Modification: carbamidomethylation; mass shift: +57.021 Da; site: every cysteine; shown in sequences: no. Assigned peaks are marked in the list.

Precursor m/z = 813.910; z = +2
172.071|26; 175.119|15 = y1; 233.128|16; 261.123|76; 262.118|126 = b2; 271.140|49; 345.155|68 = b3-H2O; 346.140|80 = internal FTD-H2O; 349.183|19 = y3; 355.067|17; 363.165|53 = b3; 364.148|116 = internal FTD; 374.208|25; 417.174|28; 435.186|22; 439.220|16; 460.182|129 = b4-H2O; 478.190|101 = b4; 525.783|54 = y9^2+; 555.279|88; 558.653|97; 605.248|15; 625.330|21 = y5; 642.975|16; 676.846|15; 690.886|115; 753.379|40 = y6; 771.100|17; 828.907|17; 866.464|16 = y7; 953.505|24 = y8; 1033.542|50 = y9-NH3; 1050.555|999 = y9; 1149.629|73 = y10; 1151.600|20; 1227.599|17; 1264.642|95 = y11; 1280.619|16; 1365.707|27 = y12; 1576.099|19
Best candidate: [Carbamyl]-AFTDVPSIQIYSSR, probability 0.99
Elemental formula: C72H111N19O24
Theoretical neutral mass: 1625.8049 Da
Matched intensity: 74%
From protein: CLIP-associating protein 2 (CLASP2, O75122)
Taxon: Homo sapiens
Measured neutral mass: 1625.805 Da
Order taken from the database: A1-F2, I10-Y11

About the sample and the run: Organism(s): Homo sapiens. The sample: strain: NB4; material: cells; medium: RPMI-1640; method: label-free nanoLC-MS/MS, Q Exactive, Top10 HCD. Cleaved with trypsin. Dissociation method: HCD.